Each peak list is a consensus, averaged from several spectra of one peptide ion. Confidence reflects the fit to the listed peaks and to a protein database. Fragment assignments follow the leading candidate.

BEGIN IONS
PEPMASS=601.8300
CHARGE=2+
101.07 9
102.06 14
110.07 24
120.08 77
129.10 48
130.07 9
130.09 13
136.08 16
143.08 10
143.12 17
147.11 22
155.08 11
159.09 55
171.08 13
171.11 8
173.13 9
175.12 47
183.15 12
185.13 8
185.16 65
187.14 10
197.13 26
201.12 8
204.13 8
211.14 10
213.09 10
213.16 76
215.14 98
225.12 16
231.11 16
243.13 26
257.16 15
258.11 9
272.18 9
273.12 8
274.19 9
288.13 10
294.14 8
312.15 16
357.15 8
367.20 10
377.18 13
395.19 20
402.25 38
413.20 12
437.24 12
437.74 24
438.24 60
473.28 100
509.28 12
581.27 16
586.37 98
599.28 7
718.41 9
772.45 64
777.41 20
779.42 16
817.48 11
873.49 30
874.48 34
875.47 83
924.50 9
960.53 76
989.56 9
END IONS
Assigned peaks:
mz,ion
175.12,y1 +R
274.19,y2 +V
402.25,y4 +GA
473.28,y5 +A
586.37,y6 +I
772.45,y7 +W
873.49,y8 +T
960.53,y9 +S
243.13,b2 +EL
257.16,y2-NH3
225.12,b2-H2O
312.15,b3-H2O
413.20,b4-H2O
599.28,b5-H2O
102.06,a1
215.14,a2
143.12,internal AV-CO
171.11,internal AV
173.13,internal LS-CO
185.13,internal IA
201.12,internal LS
288.13,internal TW
159.09,imm. W
Shortlist:
- ELSTWIAGAVR	confident
PTMs: none | Theoretical neutral mass: 1201.6455 Da | Share of listed intensity explained: 47% | Bonds covered: 8 of 10 | Stretches of unproven order: E1-L2, G8-A9

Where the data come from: Organism(s): Escherichia coli. Ions fragmented via HCD.